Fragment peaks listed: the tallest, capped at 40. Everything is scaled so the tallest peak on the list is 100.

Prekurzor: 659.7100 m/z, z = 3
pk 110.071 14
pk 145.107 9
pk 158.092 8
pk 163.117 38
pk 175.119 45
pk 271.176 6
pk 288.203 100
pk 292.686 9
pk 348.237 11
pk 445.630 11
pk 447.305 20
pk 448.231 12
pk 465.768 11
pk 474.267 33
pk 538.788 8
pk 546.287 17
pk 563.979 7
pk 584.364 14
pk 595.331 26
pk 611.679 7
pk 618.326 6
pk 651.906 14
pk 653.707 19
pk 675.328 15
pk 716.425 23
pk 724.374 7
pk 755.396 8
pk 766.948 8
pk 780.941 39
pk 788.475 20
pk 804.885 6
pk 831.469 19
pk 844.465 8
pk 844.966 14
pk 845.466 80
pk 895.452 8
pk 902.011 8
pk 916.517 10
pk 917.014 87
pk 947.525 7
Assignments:
175.119 y1
288.203 y2
546.287 y4
675.328 y5
947.525 y6
474.267 y6^2+
538.788 y7^2+
595.331 y8^2+
724.374 y10^2+
788.475 b4
651.906 b7^2+
716.425 b8^2+
780.941 b9^2+
845.466 b10^2+
902.011 b11^2+
158.092 y1-NH3
271.176 y2-NH3
653.707 precursor-H2O^3+
145.107 cleaved tag
Candidate: [+144.1021]-K[+144.1021]LEELEK[+144.1021]EEELR (confidence 0.99)
Molecular formula: C78[13C]9H149N20[15N]3O28; Calculated mass: 1976.1155 Da; Bonds covered: 9 of 11; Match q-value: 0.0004; Source protein: GTP-binding protein 4 (GTPBP4, Q9BZE4); Protein positions: 449-460; Organism: Homo sapiens; Neutral mass: 1976.108 Da

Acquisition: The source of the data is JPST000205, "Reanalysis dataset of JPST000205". The sample was prepared from Homo sapiens. Sample conditions: strain: HCT116; material: cells; health: colorectal cancer; itraq mix: metastatic clone (116, 117) vs non-metastatic parent clone (114, 115). Digested with trypsin. Instrument | LTQ Orbitrap Velos.